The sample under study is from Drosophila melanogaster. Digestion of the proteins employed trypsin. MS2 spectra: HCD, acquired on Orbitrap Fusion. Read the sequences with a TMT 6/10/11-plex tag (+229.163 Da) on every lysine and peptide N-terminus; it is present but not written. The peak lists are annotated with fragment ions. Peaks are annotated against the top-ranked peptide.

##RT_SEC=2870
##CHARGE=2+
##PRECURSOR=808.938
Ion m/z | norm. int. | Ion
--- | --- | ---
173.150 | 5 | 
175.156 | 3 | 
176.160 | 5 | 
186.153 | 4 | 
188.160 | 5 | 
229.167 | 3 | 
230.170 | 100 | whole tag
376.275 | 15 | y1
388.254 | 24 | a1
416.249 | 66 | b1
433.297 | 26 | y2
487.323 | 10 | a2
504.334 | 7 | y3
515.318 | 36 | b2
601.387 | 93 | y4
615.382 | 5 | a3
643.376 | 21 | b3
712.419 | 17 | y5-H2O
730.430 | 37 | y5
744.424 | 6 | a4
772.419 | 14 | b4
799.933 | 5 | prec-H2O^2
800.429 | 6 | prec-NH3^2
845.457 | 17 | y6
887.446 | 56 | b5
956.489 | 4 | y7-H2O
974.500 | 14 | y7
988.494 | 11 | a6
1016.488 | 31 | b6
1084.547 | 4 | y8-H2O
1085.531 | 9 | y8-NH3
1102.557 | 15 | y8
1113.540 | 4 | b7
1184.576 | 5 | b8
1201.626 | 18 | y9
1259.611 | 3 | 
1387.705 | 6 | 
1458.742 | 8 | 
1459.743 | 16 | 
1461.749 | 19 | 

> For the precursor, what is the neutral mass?
In daltons, 1615.861, from (m/z − 1.00728) × 2.

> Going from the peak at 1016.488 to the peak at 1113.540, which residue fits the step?
That is a gap of 97.052, so it matches proline (P) (residue mass 97.053).

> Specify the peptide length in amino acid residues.
Residues: 10.

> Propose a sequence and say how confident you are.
{"WVQEDEPAGK": "high"}

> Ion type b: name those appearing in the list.
b1, b2, b3, b4, b5, b6, b7 and b8.

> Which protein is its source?
Ubiquitin carboxyl-terminal hydrolase (Uch-L5, Q9XZ61), residues 58 to 67.